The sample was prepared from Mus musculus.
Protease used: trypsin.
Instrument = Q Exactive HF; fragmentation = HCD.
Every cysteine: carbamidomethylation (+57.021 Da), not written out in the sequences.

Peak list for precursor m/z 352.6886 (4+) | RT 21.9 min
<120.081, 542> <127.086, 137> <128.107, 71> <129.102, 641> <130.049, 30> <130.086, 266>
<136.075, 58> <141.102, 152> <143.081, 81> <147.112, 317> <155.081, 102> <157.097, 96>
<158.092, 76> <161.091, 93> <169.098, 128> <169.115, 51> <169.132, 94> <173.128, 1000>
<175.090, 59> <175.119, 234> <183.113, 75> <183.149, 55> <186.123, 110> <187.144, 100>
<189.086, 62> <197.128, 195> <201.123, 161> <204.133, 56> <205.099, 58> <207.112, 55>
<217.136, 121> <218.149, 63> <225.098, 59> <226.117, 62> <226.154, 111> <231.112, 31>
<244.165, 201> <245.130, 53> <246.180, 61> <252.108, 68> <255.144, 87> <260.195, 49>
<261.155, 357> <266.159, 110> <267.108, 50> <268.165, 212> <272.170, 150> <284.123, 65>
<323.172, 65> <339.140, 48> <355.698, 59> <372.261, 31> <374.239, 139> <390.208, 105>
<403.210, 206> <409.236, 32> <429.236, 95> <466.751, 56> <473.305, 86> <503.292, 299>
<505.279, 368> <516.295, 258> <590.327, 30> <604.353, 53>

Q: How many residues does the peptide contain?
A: 13 residues.

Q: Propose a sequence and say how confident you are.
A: VPAPGEFSNHKPK (prob. 99%)

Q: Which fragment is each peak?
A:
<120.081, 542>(imm. F) <127.086, 137>(?) <128.107, 71>(?) <129.102, 641>(y1-H2O) <130.049, 30>(?) <130.086, 266>(y1-NH3)
<136.075, 58>(?) <141.102, 152>(?) <143.081, 81>(?) <147.112, 317>(y1) <155.081, 102>(?) <157.097, 96>(?)
<158.092, 76>(?) <161.091, 93>(?) <169.098, 128>(?) <169.115, 51>(?) <169.132, 94>(a2) <173.128, 1000>(?)
<175.090, 59>(?) <175.119, 234>(?) <183.113, 75>(?) <183.149, 55>(?) <186.123, 110>(?) <187.144, 100>(?)
<189.086, 62>(?) <197.128, 195>(b2) <201.123, 161>(?) <204.133, 56>(?) <205.099, 58>(?) <207.112, 55>(?)
<217.136, 121>(?) <218.149, 63>(?) <225.098, 59>(?) <226.117, 62>(int. APG) <226.154, 111>(y2-H2O) <231.112, 31>(?)
<244.165, 201>(y2) <245.130, 53>(?) <246.180, 61>(?) <252.108, 68>(?) <255.144, 87>(?) <260.195, 49>(?)
<261.155, 357>(?) <266.159, 110>(?) <267.108, 50>(?) <268.165, 212>(b3) <272.170, 150>(?) <284.123, 65>(int. PGE)
<323.172, 65>(int. PAPG) <339.140, 48>(int. SNH) <355.698, 59>(y6^2) <372.261, 31>(y3) <374.239, 139>(?) <390.208, 105>(?)
<403.210, 206>(?) <409.236, 32>(?) <429.236, 95>(y7^2) <466.751, 56>(?) <473.305, 86>(?) <503.292, 299>(?)
<505.279, 368>(?) <516.295, 258>(?) <590.327, 30>(?) <604.353, 53>(?)

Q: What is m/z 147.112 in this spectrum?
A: mz=147.112; ion=y1; description=the last residue (K), charge 1+

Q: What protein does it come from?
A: BMP-2-inducible protein kinase (Bmp2k, Q91Z96), residues 394 to 406.